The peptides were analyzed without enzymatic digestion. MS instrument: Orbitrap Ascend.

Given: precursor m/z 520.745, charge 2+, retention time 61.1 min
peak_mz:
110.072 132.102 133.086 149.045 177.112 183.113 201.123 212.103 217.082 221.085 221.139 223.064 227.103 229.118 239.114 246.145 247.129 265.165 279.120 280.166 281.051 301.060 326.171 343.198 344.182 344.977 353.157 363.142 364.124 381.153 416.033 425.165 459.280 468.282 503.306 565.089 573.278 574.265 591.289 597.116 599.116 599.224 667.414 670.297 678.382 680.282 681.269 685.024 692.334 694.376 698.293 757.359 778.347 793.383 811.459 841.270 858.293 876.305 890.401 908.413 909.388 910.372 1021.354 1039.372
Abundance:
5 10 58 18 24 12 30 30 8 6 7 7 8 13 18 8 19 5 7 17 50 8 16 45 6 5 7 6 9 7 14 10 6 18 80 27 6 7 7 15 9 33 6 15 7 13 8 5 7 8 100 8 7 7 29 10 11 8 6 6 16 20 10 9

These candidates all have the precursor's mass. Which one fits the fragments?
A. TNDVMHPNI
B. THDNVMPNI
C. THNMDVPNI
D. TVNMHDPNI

Answer: C, THNMDVPNI. Count of matched b and y ions: 5 for A, 6 for B, 8 for C and 6 for D.

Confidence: very strong, 99%
Peaks accounted for: 110.072 [Imm-H], 132.102 [y1], 229.118 [y2-NH3], 239.114 [b2], 246.145 [y2], 326.171 [y3-NH3], 343.198 [y3], 353.157 [b3], 599.224 [b5], 670.297 [a6], 680.282 [b6-H2O], 681.269 [b6-NH3], 698.293 [b6], 909.388 [b8]
Looks chimeric with: QHDPLTTDL, charge 2, m/z 520.26; its peaks: 247.129 [y2], 381.153 [b3], 591.289 [b5], 692.334 [b6], 793.383 [b7], 908.413 [b8]